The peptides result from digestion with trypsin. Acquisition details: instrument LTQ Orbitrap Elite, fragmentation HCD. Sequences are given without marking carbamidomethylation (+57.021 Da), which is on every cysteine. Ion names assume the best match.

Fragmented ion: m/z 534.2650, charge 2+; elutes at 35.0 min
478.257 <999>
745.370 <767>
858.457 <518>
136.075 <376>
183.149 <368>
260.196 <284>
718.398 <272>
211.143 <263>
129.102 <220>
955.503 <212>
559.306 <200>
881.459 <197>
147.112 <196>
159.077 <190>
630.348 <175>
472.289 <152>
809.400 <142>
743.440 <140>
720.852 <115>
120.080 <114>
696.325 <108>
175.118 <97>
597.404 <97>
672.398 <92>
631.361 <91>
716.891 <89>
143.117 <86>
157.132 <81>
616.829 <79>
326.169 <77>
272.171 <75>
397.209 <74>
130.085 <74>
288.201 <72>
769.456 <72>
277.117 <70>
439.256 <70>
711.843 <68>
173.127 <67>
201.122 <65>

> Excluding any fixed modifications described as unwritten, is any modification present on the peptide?
Negative.

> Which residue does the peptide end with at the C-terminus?
It is lysine (K).

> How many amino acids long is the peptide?
A total of 9 residues.

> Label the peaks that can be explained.
129.10 -> y1-H2O+, 130.09 -> y1-NH3+, 136.08 -> immonium Y, 147.11 -> y1+, 159.08 -> a2+, 260.20 -> y2+, 631.36 -> y5+, 718.40 -> y6+, 881.46 -> y7+

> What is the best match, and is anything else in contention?
DAYSIEELK
Match probability: 99%
Not ruled out: none close